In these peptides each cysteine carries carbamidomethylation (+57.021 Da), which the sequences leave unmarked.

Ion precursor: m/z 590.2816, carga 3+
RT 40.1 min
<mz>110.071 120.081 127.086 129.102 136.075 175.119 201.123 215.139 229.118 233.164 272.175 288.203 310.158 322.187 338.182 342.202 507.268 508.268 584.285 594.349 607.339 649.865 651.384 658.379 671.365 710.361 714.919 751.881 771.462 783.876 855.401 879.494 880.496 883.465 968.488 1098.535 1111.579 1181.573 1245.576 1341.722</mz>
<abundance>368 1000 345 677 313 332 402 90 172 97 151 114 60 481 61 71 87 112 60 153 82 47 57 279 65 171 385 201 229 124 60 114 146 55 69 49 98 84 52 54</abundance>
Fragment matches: Imm-F = 120.081; y1 = 175.119; y2 = 322.187; y4 = 584.285; y11^2+ = 710.361; y12-CH4SO^2+ = 751.881; y12^2+ = 783.876
Ranked matches:
1. AMM[Oxidation]ANRLSFFFDFR 90%
Modified residues: oxidation on M3; Calculated mass: 1767.8225 Da; Bond coverage: 5 of 13; Residues whose order the peaks leave open: A1-M2, A4-F10, F11-D12

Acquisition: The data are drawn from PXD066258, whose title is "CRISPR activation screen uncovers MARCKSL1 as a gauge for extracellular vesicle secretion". This sample is of Homo sapiens origin. The digesting enzyme was trypsin. Fragmented using HCD.